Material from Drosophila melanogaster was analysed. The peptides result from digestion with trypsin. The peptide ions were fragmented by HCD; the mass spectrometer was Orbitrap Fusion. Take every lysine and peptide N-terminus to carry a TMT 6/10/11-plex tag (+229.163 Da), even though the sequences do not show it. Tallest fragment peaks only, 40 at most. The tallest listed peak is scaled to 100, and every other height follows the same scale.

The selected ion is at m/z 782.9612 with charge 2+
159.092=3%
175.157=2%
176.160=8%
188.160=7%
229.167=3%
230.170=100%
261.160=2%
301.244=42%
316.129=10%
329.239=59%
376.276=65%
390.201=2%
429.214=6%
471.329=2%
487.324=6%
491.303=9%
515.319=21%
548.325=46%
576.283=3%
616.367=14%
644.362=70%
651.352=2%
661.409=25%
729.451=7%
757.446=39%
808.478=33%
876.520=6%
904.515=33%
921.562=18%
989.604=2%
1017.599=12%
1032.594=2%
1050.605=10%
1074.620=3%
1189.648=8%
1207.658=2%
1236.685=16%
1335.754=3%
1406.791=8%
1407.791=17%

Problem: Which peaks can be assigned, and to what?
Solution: {"imm. W": 159.092, "cleaved tag": 230.170, "internal IF": 261.160, "a1+": 301.244, "internal WE": 316.129, "b1+": 329.239, "y1+": 376.276, "internal EIF": 390.201, "internal WEI": 429.214, "a2+": 487.324, "y2+": 491.303, "b2+": 515.319, "y3+": 548.325, "internal WEIF": 576.283, "a3+": 616.367, "b3+": 644.362, "y4+": 661.409, "a4+": 729.451, "b4+": 757.446, "y5+": 808.478, "a5+": 876.520, "b5+": 904.515, "y6+": 921.562, "a6+": 989.604, "b6+": 1017.599, "y7-H2O+": 1032.594, "y7+": 1050.605, "b7+": 1074.620, "b8+": 1189.648, "y8+": 1236.685}

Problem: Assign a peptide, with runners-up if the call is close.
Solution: VWEIFIGDK
Estimated confidence: secure
Other possibilities: none close

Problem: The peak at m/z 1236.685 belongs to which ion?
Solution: m/z 1236.685 represents y8+, namely the last 8 residues (WEIFIGDK), charge 1+.

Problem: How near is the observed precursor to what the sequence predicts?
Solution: With a calculated m/z of 782.9606, the error comes to +0.8 ppm.